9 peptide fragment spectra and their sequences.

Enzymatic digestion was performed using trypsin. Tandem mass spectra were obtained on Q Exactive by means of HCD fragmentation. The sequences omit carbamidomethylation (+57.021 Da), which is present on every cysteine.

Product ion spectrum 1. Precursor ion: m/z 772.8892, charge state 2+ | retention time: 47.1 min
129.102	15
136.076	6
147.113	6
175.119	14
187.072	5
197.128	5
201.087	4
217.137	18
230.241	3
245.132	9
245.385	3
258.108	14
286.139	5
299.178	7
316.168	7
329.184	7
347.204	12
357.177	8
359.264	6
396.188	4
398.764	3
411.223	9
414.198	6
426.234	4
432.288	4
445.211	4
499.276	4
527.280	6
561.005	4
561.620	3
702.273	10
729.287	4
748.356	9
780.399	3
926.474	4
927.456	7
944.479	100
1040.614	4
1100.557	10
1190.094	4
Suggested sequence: MLAEGVPVGAGTDATR
Match confidence: very likely
Precursor error: -1.7 ppm
Assigned peaks:
| m/z | ion |
|---|---|
| 175.12 | y1 |
| 347.20 | y3 |
| 748.36 | y8 |
| 944.48 | y10 |
| 245.13 | b2 |
| 316.17 | b3 |
| 445.21 | b4 |
| 926.47 | y10-H2O |
| 927.46 | y10-NH3 |
| 217.14 | a2 |
| 187.07 | internal EG |
| 197.13 | internal VP |
| 201.09 | internal AE |
| 258.11 | internal AEG |
| 286.14 | internal EGV |
| 357.18 | internal AEGV |

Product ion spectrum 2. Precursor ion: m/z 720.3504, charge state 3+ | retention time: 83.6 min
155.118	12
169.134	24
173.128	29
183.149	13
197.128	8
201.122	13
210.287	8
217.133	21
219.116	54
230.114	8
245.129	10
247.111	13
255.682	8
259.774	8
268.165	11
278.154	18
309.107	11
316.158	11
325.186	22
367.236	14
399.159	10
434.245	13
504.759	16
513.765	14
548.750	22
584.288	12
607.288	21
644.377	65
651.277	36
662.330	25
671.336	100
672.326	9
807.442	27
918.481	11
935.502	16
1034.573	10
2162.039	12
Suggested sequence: M[Oxidation]VPFAGYDMPVQYPLGVMK
Match confidence: very likely
Precursor error: -0.4 ppm
Assigned peaks:
| m/z | ion |
|---|---|
| 278.15 | y2 |
| 434.25 | y4 |
| 644.38 | y6 |
| 807.44 | y7 |
| 935.50 | y8 |
| 1034.57 | y9 |
| 671.34 | y18+++ |
| 247.11 | b2 |
| 918.48 | y8-NH3 |
| 219.12 | a2 |
| 268.17 | internal PLG |
| 325.19 | internal PVQ |
| 367.24 | internal PLGV |
| 651.28 | internal PFAGYD |

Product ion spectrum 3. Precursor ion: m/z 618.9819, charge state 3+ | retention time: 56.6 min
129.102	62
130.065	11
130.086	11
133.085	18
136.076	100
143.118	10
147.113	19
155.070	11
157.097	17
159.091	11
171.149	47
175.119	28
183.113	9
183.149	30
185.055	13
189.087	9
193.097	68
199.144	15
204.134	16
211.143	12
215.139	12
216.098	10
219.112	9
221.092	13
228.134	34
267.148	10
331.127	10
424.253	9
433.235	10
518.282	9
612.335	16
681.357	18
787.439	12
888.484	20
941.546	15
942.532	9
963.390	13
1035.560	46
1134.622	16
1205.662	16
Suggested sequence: GYDSAGVAVFTNAGKLER
Match confidence: very likely
Precursor error: -1.8 ppm
Assigned peaks:
| m/z | ion |
|---|---|
| 175.12 | y1 |
| 787.44 | y7 |
| 888.48 | y8 |
| 1035.56 | y9 |
| 518.28 | y9++ |
| 1134.62 | y10 |
| 1205.66 | y11 |
| 221.09 | b2 |
| 193.10 | a2 |
| 216.10 | internal SAG |
| 228.13 | internal AGV |
| 331.13 | internal DSAG |
| 136.08 | immonium Y |

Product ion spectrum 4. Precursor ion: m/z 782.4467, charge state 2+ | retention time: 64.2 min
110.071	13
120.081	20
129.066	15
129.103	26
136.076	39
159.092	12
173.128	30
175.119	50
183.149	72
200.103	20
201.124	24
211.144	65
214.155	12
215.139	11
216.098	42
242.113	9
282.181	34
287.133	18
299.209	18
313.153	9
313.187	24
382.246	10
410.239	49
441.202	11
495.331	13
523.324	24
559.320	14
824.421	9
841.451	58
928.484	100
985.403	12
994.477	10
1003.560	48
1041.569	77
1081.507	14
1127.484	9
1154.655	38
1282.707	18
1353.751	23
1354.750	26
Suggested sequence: PLAQLISPQQLAER
Match confidence: near certain
Precursor error: +0.5 ppm
Assigned peaks:
| m/z | ion |
|---|---|
| 175.12 | y1 |
| 841.45 | y7 |
| 928.48 | y8 |
| 1041.57 | y9 |
| 1154.66 | y10 |
| 1282.71 | y11 |
| 1353.75 | y12 |
| 211.14 | b2 |
| 282.18 | b3 |
| 410.24 | b4 |
| 523.32 | b5 |
| 287.13 | y2-NH3 |
| 824.42 | y7-NH3 |
| 183.15 | a2 |
| 382.25 | a4 |
| 495.33 | a5 |
| 173.13 | internal IS-CO |
| 200.10 | internal AQ |
| 201.12 | internal IS |
| 313.19 | internal LAQ |
| 1354.75 | y12 isotope |

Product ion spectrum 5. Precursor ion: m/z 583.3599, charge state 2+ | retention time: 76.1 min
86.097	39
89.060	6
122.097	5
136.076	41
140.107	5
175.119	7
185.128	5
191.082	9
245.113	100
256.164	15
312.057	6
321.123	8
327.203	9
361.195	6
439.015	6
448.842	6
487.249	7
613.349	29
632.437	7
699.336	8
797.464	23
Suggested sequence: AALIALPPLMR
Match confidence: very likely
Precursor error: -0.0 ppm
Assigned peaks:
| m/z | ion |
|---|---|
| 175.12 | y1 |
| 613.35 | y5 |
| 797.46 | y7 |
| 256.16 | b3 |
| 86.10 | immonium L/I |

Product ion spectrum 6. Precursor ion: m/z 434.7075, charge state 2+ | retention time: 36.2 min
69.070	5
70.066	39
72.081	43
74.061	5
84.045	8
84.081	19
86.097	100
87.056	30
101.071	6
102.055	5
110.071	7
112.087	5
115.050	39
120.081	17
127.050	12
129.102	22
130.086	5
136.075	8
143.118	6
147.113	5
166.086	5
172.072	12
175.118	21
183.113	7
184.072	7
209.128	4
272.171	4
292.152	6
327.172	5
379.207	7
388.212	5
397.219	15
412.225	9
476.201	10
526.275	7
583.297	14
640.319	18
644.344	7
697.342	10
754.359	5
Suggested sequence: GGGGGGQGGHK
Match confidence: very likely
Precursor error: +6.6 ppm
Assigned peaks:
| m/z | ion |
|---|---|
| 147.11 | y1 |
| 526.28 | y5 |
| 583.30 | y6 |
| 292.15 | y6++ |
| 640.32 | y7 |
| 697.34 | y8 |
| 754.36 | y9 |
| 115.05 | b2 |
| 172.07 | b3 |
| 129.10 | y1-H2O |
| 130.09 | y1-NH3 |
| 87.06 | a2 |
| 84.05 | immonium Q-NH3 |
| 84.08 | immonium K-NH3 |
| 101.07 | immonium Q |
| 110.07 | immonium H |

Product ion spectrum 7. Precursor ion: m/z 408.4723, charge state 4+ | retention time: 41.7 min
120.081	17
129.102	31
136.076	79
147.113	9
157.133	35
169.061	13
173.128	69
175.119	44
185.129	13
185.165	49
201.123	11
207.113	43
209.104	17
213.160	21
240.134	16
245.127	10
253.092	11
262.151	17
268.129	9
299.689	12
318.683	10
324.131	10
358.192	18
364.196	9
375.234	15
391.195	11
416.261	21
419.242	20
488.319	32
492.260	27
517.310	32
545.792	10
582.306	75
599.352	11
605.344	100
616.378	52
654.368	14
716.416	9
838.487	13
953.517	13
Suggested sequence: EGVALAHDALHTGLAR
Match confidence: very likely
Precursor error: +0.9 ppm
Assigned peaks:
| m/z | ion |
|---|---|
| 175.12 | y1 |
| 416.26 | y4 |
| 517.31 | y5 |
| 654.37 | y6 |
| 838.49 | y8 |
| 953.52 | y9 |
| 545.79 | y10++ |
| 364.20 | y10+++ |
| 318.68 | y6-H2O++ |
| 169.06 | b2-H2O |
| 268.13 | b3-H2O |

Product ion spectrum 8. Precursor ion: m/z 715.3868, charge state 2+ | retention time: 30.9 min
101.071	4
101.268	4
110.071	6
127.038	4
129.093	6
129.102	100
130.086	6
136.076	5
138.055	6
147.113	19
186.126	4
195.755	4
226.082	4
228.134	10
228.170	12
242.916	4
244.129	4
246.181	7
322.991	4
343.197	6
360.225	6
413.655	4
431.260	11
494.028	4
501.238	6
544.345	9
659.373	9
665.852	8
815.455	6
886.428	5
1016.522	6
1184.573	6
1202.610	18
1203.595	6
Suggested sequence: VKADNSGVDLANVK
Match confidence: near certain
Precursor error: +1.3 ppm
Assigned peaks:
| m/z | ion |
|---|---|
| 147.11 | y1 |
| 246.18 | y2 |
| 360.23 | y3 |
| 431.26 | y4 |
| 544.35 | y5 |
| 659.37 | y6 |
| 815.46 | y8 |
| 1016.52 | y10 |
| 1202.61 | y12 |
| 665.85 | y13++ |
| 228.17 | b2 |
| 886.43 | b9 |
| 1184.57 | b12 |
| 129.10 | y1-H2O |
| 130.09 | y1-NH3 |
| 343.20 | y3-NH3 |
| 244.13 | internal SGV |

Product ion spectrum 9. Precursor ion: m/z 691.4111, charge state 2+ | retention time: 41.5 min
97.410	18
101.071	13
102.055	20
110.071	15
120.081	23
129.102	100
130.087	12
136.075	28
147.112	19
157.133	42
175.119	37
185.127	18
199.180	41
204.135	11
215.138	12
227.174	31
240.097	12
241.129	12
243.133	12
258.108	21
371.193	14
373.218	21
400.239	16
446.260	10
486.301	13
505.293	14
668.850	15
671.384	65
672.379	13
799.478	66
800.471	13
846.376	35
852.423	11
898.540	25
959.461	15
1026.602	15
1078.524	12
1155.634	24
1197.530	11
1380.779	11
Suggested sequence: LLEQVKGQLPTR
Match confidence: near certain
Precursor error: -0.9 ppm
Assigned peaks:
| m/z | ion |
|---|---|
| 175.12 | y1 |
| 373.22 | y3 |
| 486.30 | y4 |
| 671.38 | y6 |
| 799.48 | y7 |
| 400.24 | y7++ |
| 898.54 | y8 |
| 1026.60 | y9 |
| 1155.63 | y10 |
| 227.17 | b2 |
| 505.29 | y9-NH3++ |
| 199.18 | a2 |
| 371.19 | internal LEQ |
| 101.07 | immonium Q |
| 102.06 | immonium E |